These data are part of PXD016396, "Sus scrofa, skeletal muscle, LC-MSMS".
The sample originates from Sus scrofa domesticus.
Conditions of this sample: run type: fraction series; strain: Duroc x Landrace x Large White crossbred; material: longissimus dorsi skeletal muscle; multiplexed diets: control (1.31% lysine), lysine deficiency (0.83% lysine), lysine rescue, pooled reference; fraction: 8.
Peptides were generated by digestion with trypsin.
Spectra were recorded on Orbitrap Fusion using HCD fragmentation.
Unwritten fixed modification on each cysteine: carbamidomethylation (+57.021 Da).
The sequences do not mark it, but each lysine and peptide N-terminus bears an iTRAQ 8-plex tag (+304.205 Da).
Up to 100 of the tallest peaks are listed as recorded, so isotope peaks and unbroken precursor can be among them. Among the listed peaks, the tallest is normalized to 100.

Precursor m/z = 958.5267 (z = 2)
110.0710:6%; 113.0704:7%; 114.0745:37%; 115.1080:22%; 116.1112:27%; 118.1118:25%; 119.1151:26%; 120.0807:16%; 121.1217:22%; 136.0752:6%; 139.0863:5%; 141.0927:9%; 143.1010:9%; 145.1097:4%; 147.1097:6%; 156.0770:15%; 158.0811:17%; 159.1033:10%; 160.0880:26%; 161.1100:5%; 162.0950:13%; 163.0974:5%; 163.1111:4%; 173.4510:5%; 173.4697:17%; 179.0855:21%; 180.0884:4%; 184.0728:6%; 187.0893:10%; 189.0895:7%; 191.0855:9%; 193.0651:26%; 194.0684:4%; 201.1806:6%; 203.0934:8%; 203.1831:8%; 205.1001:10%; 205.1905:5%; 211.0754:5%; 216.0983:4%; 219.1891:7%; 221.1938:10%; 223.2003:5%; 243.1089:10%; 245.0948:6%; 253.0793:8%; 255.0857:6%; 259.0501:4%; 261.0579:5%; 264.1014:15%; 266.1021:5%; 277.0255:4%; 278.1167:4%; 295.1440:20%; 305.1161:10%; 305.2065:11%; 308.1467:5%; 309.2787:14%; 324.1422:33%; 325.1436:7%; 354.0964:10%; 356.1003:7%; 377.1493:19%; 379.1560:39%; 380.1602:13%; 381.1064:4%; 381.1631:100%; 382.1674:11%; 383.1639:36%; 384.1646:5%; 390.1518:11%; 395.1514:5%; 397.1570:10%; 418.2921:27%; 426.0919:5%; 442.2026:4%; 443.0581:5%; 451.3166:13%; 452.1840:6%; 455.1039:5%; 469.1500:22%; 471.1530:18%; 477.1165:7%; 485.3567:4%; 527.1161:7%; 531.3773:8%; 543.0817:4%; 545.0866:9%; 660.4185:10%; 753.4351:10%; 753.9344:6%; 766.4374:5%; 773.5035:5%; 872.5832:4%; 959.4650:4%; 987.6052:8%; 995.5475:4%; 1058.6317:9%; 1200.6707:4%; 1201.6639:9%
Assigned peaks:
y1 +H	156.08
y2 +S	243.11
y4 +AQ	442.20
b1 +I	418.29
b2 +I	531.38
b3 +E	660.42
b4 +I	773.50
b5 +V	872.58
b6 +D	987.61
b7 +A	1058.63
immonium H	110.07
reporter	115.11
reporter	116.11
reporter	118.11
reporter	119.12
reporter	121.12
Candidate peptides: {"IIEIVDAITTTAQSH": 0.85}
Elemental formula: C77[13C]7H142N21[15N]O28; Theoretical neutral mass: 1915.0569 Da; Precursor mass error: -9.4 ppm; Share of listed intensity explained: 20%; Bond coverage: 10 of 14; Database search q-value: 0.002; Specificity: one end was not made by the enzyme; Residues whose order the peaks leave open: I8-T11, A12-Q13